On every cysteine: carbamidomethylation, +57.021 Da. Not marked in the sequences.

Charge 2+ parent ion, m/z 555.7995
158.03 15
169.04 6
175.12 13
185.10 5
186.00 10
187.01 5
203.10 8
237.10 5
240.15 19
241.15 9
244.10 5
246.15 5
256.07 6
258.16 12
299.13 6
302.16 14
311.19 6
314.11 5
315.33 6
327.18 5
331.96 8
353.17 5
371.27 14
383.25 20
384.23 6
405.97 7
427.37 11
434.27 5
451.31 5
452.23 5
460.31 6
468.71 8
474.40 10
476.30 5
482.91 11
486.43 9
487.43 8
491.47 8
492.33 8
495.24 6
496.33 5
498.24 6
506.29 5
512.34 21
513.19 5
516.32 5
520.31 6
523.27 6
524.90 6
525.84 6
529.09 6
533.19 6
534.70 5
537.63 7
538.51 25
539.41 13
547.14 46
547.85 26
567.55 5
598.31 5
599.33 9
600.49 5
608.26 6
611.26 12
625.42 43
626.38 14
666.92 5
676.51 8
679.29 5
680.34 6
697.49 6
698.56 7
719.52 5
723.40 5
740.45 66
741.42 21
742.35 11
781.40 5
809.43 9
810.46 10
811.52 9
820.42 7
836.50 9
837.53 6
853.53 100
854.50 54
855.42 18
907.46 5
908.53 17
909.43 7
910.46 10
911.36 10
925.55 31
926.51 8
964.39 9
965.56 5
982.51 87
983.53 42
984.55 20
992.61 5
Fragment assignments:
175.12 y1
246.15 y2
383.25 y3
512.34 y4
625.42 y5
740.45 y6
853.53 y7
427.37 y7++
982.51 y8
258.16 b2
371.27 b3
486.43 b4
599.33 b5
495.24 y4-NH3
723.40 y6-NH3
836.50 y7-NH3
240.15 b2-H2O
353.17 b3-H2O
908.53 a8
547.14 parent-H2O++
384.23 y3 isotope
513.19 y4 isotope
600.49 b5 isotope
626.38 y5 isotope
741.42 y6 isotope
854.50 y7 isotope
983.53 y8 isotope
Match: KEIDIEHAR
Certainty: 99%
Modified residues: none
Formula: C47H79N15O16
Theoretical neutral mass: 1109.5829 Da
Bonds covered: 8 of 8
Measured neutral mass: 1109.584 Da
Residues the ladder does not order: none

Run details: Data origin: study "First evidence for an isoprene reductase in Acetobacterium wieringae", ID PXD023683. Experimental condition: organism: enrichment culture (Acetobacterium wieringae and Comamonas sp.); material: cells; medium: H2/bicarbonate minimal medium; treatment: isoprene; time: 10 days. The proteins had been digested by trypsin. MS2 spectra: HCD, acquired on Orbitrap Fusion Lumos. Fragment tolerance: 0.5 m/z.